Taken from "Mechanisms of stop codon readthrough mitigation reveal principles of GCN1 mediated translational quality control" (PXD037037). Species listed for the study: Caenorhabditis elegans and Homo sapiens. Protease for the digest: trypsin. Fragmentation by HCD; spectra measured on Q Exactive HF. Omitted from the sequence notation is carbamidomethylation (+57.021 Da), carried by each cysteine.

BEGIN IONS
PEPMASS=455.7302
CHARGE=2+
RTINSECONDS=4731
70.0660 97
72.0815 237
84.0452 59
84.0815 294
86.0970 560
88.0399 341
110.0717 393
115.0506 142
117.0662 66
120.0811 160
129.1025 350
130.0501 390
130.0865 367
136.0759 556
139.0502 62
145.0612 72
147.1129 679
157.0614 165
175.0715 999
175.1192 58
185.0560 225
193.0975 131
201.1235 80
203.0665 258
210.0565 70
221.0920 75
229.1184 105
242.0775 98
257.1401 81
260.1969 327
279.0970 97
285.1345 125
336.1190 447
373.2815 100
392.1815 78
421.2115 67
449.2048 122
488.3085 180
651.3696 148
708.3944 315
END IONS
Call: DSGYDLLK
Match confidence: confident
Error: +1.6 ppm
Intensity explained: 77%
Bond coverage: 6 of 7
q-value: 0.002
From protein: TEP1-F (tep-1, Q7YTU0)
Residues whose order the peaks leave open: D1-S2
Identified fragments:
84.0815	immonium K-17
86.0970	immonium L/I
88.0399	a1
117.0662	int. SG-28
129.1025	y1-18
130.0865	y1-17
136.0759	immonium Y
145.0612	int. SG
147.1129	y1
175.0715	a2
185.0560	b2-18
193.0975	int. GY-28
201.1235	int. DL-28
203.0665	b2
221.0920	int. GY
229.1184	int. DL
242.0775	b3-18
260.1969	y2
279.0970	int. YD
336.1190	int. GYD
373.2815	y3
392.1815	int. YDL
449.2048	int. GYDL
488.3085	y4
651.3696	y5
708.3944	y6